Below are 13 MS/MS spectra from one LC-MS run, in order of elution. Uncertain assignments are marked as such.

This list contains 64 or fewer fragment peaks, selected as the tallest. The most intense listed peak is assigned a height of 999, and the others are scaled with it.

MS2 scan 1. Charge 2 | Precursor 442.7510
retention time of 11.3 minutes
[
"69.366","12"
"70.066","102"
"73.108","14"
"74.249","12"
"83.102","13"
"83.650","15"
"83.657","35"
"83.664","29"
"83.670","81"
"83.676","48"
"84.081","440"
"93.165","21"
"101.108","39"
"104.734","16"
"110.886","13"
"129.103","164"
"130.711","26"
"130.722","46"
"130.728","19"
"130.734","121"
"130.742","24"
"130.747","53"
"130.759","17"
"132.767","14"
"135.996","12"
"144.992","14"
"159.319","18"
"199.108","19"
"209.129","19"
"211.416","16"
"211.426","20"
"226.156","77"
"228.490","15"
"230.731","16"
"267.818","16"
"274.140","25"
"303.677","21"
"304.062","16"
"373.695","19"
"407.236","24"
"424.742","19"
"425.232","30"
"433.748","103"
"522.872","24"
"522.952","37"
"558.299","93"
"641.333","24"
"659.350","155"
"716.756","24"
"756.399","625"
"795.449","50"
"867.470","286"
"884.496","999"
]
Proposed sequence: KPTGARPSA
Reliability: fairly confident, 95%
Peak labels: 70.066: P immonium | 84.081: K-NH3 immonium | 101.108: a(1) | 209.129: b(2)-NH3 | 226.156: b(2) | 274.140: y(3) | 433.748: p-H2O^2 | 558.299: y(6) | 641.333: y(7)-H2O | 659.350: y(7) | 756.399: y(8) | 795.449: b(8) | 884.496: p

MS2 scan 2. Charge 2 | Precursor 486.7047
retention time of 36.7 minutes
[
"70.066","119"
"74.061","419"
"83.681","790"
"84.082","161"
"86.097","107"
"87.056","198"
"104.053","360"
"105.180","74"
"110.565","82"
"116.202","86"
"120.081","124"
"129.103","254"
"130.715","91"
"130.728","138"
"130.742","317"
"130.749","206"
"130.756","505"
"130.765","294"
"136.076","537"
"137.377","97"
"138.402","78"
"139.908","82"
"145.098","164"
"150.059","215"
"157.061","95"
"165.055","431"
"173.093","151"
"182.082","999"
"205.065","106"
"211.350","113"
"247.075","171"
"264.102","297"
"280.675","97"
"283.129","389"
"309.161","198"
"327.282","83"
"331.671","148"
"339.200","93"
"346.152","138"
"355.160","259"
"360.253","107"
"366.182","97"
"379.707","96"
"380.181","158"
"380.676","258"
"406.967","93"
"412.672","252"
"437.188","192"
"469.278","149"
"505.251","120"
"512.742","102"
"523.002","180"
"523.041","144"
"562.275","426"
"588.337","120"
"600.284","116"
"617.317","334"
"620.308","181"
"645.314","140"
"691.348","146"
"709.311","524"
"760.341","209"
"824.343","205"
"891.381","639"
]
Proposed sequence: none found

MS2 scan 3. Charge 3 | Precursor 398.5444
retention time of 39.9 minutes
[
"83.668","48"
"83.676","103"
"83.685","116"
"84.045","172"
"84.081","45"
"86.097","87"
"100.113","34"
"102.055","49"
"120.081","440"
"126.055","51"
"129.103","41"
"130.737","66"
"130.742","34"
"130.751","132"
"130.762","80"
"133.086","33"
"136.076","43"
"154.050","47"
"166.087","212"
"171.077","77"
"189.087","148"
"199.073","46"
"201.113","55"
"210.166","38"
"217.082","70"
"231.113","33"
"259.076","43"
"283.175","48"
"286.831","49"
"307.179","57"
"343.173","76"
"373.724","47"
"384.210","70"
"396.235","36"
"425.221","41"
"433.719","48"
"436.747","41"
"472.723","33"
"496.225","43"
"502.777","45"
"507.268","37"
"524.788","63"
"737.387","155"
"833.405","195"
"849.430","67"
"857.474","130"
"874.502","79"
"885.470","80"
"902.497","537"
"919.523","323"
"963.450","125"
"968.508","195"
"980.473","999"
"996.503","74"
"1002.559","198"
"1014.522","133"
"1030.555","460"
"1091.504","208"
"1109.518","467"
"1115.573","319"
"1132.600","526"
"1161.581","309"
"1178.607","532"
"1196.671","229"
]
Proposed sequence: unknown

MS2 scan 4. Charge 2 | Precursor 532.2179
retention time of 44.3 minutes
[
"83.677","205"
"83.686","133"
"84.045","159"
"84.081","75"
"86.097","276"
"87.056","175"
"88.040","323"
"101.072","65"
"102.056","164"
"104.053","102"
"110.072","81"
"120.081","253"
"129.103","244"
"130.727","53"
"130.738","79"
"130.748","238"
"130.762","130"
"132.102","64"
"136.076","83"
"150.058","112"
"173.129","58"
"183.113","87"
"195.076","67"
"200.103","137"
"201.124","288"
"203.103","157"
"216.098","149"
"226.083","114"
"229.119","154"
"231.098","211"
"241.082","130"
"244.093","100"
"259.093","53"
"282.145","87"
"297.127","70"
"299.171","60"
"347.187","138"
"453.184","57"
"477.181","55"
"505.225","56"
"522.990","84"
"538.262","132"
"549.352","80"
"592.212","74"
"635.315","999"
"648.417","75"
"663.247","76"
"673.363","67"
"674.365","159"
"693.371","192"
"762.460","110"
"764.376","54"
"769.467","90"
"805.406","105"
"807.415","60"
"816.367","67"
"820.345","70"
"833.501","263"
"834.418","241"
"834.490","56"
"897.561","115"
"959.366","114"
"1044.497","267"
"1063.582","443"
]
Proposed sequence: NENNSHAFM
Reliability: leaning, 65%
Other possibilities: none of these (doubtful, 35%)
Peak labels: 84.045: E-H2O immonium | 87.056: a(1) | 102.056: E immonium | 104.053: M immonium | 110.072: H immonium | 120.081: F immonium | 150.058: y(1) | 216.098: a(2) | 226.083: b(2)-H2O | 244.093: b(2) | 297.127: y(2) | 505.225: y(4) | 820.345: y(7)
Probably co-isolated: TEANVVRKF/2 at m/z 532.30, with 231.098: b(2) | 549.352: y(4) | 648.417: y(5) | 762.460: y(6) | 833.501: y(7)

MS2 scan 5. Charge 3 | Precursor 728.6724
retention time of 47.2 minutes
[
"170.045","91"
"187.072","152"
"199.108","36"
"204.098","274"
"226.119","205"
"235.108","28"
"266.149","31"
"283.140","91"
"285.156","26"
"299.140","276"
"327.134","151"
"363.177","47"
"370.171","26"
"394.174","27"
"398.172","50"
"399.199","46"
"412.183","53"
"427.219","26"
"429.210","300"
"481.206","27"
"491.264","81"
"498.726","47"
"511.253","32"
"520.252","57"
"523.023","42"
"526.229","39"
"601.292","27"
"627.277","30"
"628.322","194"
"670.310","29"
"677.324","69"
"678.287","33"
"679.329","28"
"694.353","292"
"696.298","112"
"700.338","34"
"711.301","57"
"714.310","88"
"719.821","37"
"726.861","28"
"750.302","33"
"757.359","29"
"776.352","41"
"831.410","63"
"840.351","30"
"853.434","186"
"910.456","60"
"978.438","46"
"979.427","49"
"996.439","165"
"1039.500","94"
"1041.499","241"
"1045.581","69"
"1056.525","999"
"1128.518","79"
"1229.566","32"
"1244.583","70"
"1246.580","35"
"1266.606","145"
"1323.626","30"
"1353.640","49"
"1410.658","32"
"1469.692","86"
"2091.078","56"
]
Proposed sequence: no peptide assigned

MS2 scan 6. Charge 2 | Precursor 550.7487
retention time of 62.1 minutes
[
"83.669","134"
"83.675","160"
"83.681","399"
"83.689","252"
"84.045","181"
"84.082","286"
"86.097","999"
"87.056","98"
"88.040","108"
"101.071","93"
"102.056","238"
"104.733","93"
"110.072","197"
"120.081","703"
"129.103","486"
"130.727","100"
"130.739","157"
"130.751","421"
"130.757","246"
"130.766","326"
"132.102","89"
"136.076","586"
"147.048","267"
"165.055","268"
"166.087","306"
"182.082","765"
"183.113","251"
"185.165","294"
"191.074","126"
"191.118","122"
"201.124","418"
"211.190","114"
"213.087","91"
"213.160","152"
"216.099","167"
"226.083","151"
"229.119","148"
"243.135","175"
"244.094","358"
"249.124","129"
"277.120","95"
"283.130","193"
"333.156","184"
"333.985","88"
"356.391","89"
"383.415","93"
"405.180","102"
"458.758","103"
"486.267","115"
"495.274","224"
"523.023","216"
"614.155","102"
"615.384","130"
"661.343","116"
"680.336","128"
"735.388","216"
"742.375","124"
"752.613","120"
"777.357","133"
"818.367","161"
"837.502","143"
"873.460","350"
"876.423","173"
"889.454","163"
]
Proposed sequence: no confident match

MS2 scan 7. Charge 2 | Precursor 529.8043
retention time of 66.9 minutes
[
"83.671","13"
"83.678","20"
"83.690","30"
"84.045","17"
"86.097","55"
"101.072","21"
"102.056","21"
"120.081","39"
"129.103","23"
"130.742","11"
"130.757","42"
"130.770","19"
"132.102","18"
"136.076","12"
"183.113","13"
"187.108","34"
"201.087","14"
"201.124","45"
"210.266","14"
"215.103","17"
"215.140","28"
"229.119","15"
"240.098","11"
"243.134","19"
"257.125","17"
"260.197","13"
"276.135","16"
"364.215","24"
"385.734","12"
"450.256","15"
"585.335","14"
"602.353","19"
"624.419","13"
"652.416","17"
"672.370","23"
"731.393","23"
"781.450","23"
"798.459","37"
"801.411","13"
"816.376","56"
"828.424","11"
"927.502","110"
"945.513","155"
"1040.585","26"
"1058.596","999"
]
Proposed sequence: unassigned

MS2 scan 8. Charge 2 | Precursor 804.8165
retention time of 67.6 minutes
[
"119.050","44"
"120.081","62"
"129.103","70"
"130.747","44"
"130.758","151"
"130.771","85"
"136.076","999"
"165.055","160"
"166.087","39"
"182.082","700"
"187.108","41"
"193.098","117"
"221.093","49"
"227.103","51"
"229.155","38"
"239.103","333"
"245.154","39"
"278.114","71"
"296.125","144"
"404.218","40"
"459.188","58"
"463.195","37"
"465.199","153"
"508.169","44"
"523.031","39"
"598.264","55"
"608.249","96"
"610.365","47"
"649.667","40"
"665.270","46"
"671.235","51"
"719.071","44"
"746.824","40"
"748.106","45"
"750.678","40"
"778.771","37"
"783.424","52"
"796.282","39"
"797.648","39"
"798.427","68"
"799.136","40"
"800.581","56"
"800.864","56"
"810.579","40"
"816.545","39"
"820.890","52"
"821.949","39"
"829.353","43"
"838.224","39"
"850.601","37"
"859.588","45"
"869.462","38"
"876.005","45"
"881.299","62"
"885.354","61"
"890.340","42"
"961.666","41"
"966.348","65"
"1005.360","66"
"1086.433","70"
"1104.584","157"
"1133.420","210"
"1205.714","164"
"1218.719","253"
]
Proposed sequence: unassigned

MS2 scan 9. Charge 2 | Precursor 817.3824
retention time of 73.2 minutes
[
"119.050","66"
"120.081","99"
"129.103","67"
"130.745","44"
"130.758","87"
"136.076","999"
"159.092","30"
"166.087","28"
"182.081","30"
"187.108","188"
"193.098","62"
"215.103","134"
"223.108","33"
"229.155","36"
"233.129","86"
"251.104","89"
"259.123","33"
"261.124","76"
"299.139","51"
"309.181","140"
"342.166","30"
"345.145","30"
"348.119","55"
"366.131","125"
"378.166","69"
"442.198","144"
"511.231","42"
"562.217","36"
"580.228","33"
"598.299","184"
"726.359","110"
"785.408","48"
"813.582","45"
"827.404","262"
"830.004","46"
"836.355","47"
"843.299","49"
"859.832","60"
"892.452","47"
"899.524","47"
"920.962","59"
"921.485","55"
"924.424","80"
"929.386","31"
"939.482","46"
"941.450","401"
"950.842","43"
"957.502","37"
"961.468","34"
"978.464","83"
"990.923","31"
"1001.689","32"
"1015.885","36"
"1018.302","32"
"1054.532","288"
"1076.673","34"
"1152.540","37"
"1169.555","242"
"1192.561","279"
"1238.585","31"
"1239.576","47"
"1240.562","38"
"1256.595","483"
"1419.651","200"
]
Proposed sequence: DVYSDLNTQRPYY
Reliability: confident, 99%
Peak labels: 136.076: Y immonium | 182.081: y(1) | 187.108: a(2) | 215.103: b(2) | 223.108: internal-YS-CO | 233.129: internal-PY-CO | 251.104: internal-YS | 261.124: internal-PY | 345.145: y(2) | 348.119: internal-YSD-H2O | 366.131: internal-YSD | 378.166: b(3) | 442.198: y(3) | 562.217: b(5)-H2O | 580.228: b(5) | 598.299: y(4) | 726.359: y(5) | 827.404: y(6) | 924.424: y(7)-NH3 | 941.450: y(7) | 1054.532: y(8) | 1152.540: y(9)-NH3 | 1169.555: y(9) | 1192.561: b(10) | 1238.585: y(10)-H2O | 1239.576: y(10)-NH3 | 1256.595: y(10) | 1419.651: y(11)

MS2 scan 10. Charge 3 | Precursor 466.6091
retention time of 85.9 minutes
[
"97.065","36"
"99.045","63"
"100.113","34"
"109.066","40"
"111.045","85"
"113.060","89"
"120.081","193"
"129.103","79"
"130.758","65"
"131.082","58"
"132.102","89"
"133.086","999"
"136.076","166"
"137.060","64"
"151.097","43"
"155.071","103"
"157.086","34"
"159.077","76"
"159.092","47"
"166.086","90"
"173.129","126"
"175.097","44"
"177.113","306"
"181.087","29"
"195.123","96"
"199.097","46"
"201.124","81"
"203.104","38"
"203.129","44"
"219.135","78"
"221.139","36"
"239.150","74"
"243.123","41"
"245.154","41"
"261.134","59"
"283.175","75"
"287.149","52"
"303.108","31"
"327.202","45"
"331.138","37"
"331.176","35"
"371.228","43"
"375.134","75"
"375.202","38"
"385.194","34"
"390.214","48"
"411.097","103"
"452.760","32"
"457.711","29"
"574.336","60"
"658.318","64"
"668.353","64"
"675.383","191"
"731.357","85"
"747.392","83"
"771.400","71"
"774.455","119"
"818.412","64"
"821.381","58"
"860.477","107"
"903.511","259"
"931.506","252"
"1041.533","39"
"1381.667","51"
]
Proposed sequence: unknown

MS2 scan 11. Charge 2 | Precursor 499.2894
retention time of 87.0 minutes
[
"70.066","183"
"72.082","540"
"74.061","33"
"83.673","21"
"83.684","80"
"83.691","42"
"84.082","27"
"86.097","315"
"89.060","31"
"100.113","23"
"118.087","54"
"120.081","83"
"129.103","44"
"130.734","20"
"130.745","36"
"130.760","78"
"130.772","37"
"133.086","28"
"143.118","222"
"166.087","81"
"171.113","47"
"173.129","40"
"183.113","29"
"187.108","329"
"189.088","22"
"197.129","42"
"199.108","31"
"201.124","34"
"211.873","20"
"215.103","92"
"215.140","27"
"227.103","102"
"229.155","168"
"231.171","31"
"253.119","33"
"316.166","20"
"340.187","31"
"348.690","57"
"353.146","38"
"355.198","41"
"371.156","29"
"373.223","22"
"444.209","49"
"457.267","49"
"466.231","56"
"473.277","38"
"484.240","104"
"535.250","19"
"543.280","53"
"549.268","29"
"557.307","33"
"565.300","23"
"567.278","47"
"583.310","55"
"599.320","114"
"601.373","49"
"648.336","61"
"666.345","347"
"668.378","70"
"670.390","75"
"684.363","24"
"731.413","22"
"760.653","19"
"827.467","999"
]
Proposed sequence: GLPEKPFPL
Reliability: tentative, 40%
Other possibilities: none of these (tentative, 60%)
Peak labels: 70.066: P immonium | 84.082: K-NH3 immonium | 86.097: L/I immonium | 120.081: F immonium | 143.118: a(2) | 171.113: b(2) | 229.155: y(2) | 340.187: internal-LPE | 355.198: internal-PEK | 373.223: internal-KPF | 473.277: y(4) | 599.320: internal-PEKPF | 601.373: y(5) | 827.467: y(7)

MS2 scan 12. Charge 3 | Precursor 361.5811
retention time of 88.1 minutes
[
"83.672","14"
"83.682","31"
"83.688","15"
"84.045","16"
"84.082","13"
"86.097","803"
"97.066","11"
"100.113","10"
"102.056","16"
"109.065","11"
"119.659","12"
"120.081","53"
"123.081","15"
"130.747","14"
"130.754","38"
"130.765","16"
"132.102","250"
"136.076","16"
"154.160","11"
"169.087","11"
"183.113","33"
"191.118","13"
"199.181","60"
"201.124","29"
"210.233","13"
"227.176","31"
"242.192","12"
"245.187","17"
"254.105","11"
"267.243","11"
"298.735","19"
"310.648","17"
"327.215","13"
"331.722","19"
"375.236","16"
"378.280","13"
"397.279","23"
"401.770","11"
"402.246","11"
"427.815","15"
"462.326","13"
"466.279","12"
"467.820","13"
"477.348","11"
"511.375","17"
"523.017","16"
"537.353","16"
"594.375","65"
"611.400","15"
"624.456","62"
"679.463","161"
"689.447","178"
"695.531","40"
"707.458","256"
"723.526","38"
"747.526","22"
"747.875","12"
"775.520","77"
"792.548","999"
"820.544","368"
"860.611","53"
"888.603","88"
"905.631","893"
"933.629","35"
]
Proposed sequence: EVVRKILLL
Reliability: fairly confident, 90%
Peak labels: 84.045: E-H2O immonium | 84.082: K-NH3 immonium | 86.097: L/I immonium | 102.056: a(1) | 132.102: y(1) | 201.124: a(2) | 227.176: y(2)-H2O | 245.187: y(2) | 378.280: y(6)^2 | 427.815: y(7)^2 | 466.279: b(4)-H2O | 477.348: y(8)^2 | 511.375: internal-RKIL | 594.375: b(5)-H2O | 707.458: b(6)-H2O | 820.544: b(7)-H2O | 933.629: b(8)-H2O

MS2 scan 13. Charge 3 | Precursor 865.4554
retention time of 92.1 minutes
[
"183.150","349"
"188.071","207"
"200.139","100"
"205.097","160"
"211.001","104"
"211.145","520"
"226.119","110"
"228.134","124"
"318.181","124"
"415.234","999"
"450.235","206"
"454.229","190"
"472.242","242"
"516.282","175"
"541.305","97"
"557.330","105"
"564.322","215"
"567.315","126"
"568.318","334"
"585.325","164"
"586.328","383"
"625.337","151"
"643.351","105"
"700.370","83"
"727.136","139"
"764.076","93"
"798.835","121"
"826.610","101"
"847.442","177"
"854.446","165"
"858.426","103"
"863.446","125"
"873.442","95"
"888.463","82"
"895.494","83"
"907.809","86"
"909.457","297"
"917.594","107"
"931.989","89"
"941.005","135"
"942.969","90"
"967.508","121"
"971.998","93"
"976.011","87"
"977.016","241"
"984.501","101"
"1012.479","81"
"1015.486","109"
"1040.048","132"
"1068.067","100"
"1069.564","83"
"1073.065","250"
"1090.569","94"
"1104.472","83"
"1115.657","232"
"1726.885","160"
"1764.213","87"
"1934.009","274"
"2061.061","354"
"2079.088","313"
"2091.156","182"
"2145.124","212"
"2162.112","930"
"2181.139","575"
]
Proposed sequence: QVGGLPKKSVPQPEFSEAAQTPLW
Reliability: fairly confident, 90%
Peak labels: 200.139: a(2) | 205.097: y(1) | 228.134: b(2) | 318.181: y(2) | 415.234: y(3) | 516.282: y(4) | 931.989: b(18)-NH3^2 | 967.508: b(19)-NH3^2 | 976.011: b(19)^2 | 1040.048: b(20)^2 | 1090.569: b(21)^2 | 1934.009: b(19)-NH3 | 2061.061: b(20)-H2O | 2079.088: b(20) | 2162.112: b(21)-H2O

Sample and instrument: The sample under study is from Homo sapiens. Sample details: material: xenograft tumor from NSG mouse; clinical group: acute myeloid leukemia; extract: MHC class I peptides. Digestion protocol: none (no protease). MS instrument: Q Exactive HF.